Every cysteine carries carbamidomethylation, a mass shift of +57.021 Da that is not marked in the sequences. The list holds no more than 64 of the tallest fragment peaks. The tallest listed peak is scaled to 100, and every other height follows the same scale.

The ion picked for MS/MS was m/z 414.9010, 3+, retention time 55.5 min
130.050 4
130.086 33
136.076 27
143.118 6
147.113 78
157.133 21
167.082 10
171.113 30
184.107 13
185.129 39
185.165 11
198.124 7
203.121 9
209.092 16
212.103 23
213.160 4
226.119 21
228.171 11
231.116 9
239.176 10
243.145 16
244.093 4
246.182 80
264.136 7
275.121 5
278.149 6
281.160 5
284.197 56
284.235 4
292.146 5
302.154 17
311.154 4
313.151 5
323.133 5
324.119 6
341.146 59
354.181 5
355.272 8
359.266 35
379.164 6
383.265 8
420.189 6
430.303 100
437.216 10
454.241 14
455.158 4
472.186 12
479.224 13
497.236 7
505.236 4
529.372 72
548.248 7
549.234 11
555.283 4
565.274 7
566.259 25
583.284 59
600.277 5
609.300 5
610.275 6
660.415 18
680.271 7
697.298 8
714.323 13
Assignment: NKPNEMVALVK
Reliability: very strong
Modified residues: none; Formula: C54H95N15O16S; Share of listed intensity explained: 81%; Bonds covered: 8 of 10; Specificity: one end was not made by the enzyme; Residues the ladder does not order: N1-K2, P3-N4
Peak labels: [(130.086, "y1-NH3"), (143.118, "int. VA-CO"), (147.113, "y1"), (157.133, "int. AL-CO"), (171.113, "int. VA"), (184.107, "int. PN-CO"), (185.129, "int. AL"), (185.165, "int. LV-CO"), (203.121, "int. MV-CO"), (212.103, "int. PN"), (213.160, "int. LV"), (226.119, "b2-NH3"), (228.171, "y2-H2O"), (231.116, "int. MV"), (243.145, "b2"), (244.093, "int. NE"), (246.182, "y2"), (284.197, "int. VAL"), (292.146, "b5^2+"), (302.154, "int. MVA"), (323.133, "int. PNE-H2O"), (341.146, "int. PNE"), (359.266, "y3"), (383.265, "int. VALV"), (430.303, "y4"), (437.216, "b4-NH3"), (454.241, "b4"), (472.186, "int. PNEM"), (529.372, "y5"), (565.274, "b5-H2O"), (566.259, "b5-NH3"), (583.284, "b5"), (660.415, "y6"), (697.298, "b6-NH3"), (714.323, "b6")]

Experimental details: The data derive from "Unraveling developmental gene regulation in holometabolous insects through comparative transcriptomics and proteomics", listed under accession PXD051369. The sample under study is from Bombyx mori. Experimental condition: material: whole animal; time: egg, freshly laid (white); stage: egg. Protease for the digest: trypsin. Acquisition: HCD on Orbitrap Exploris 480.